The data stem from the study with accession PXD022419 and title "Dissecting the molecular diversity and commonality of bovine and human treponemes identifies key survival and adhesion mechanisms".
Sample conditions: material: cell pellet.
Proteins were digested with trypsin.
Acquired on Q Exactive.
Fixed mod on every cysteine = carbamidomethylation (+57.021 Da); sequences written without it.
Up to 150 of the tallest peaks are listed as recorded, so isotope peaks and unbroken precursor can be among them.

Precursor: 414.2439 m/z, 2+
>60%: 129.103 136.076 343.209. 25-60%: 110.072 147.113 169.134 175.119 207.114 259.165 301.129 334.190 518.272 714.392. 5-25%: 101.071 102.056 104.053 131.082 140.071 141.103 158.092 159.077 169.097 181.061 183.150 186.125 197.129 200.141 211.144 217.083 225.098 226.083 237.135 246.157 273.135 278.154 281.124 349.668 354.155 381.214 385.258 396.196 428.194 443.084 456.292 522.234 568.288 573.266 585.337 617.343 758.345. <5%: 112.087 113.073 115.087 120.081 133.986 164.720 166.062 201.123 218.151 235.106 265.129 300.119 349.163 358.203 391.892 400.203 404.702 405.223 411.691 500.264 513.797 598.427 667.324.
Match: IPVHYAK
Match probability: 99%
Modified residues: none
Formula: C40H62N10O9
Explained intensity: 42%
Cleavages seen: 6 of 6
Precursor neutral mass: 826.473 Da
Residues whose order the peaks leave open: none
Fragment annotation:
- y(1)-H2O, 129.103
- Y immonium, 136.076
- H immonium, 110.072
- y(6), 714.392
- y(1), 147.113
- y(4), 518.272
- PVH internal, 334.190
- y(3), 381.214
- y(5), 617.343
- b(2), 211.144
- PVHYA internal, 568.288
- a(2), 183.150
- y(2)-H2O, 200.141
- y(4)-H2O, 500.264
- y(2), 218.151
- y(2)-NH3, 201.123